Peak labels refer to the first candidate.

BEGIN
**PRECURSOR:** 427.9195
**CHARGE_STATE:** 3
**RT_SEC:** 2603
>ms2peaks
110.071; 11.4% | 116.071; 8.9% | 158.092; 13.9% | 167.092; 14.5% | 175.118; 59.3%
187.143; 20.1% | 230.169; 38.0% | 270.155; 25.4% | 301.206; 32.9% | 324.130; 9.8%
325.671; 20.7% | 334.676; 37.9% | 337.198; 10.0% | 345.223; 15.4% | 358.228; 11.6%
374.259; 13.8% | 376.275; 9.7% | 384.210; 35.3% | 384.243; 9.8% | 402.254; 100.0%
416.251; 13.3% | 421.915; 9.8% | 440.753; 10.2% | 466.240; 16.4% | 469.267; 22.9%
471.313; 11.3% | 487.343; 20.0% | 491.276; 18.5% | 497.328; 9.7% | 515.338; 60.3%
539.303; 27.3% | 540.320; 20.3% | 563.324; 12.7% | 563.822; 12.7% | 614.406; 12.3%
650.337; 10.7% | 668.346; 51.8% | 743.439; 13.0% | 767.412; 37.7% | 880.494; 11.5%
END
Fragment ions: y1 (175.118); y3 (345.223); y4 (539.303); y4++ (270.155); y5 (668.346); y5++ (334.676); y6 (767.412); y6++ (384.210); y7 (880.494); y7++ (440.753); y8++ (491.276); b1 (301.206); b2 (402.254); b3 (515.338); b4 (614.406); b6++ (469.267); y1-NH3 (158.092); y5-H2O (650.337); y5-H2O++ (325.671); b2-H2O (384.243); b3-H2O (497.328); a2 (374.259); a3 (487.343); prec-H2O+++ (421.915); int(EH(+57.02)) (324.130); Imm-H (110.071); tag ion (230.169)
Possible peptides:
1) (+229.16)-ATLVEH(+57.02)GIR | more likely than not

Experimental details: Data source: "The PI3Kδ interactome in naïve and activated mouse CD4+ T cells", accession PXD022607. Source species: Mus musculus. Experimental condition: material: CD4+ T cell blasts; extract: streptavidin affinity purification; mixed: p110δ-AviTag vs control pull-down, unstimulated vs TCR-stimulated. The enzyme used for digestion was trypsin. The instrument was Q Exactive Plus, and the fragmentation method was HCD.